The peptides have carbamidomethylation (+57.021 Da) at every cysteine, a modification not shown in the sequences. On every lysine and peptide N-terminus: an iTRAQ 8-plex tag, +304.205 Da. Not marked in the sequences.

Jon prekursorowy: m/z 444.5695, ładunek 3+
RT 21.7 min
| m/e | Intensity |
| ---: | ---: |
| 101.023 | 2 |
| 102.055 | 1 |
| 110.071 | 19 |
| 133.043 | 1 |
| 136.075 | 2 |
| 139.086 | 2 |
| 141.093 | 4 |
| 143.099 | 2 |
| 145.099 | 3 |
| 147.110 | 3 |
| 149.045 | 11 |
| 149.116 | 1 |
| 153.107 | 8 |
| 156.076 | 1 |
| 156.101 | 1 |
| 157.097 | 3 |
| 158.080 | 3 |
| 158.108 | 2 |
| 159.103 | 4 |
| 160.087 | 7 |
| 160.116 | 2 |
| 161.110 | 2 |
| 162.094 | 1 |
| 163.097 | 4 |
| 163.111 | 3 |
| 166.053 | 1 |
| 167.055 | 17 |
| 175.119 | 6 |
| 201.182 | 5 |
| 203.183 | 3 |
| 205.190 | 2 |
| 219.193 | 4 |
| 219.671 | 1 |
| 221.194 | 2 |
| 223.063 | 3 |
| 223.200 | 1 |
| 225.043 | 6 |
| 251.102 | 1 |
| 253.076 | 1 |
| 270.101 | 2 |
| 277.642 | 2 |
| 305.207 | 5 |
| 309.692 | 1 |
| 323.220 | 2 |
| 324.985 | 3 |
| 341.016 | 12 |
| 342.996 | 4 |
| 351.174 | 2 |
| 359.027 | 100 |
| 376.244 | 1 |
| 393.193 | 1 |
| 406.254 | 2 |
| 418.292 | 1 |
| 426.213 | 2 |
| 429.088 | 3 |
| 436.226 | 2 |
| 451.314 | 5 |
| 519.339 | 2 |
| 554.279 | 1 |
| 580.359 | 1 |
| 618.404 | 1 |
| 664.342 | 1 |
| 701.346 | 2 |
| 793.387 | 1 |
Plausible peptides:
- PHEEVFNR (50%)
- anything else (50%)
Neutral mass: 1330.687 Da
Fragment ions: 102.055 imm. E | 110.071 imm. H | 175.119 y1 | 436.226 y3 | 664.342 y5 | 793.387 y6

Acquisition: Organism(s): Penaeus vannamei. Recorded for this sample: material: hepatopancreas; treatment: white spot syndrome virus infection; time: 12 h post infection. Enzyme used for proteolysis: trypsin. Which instrument? Q Exactive HF.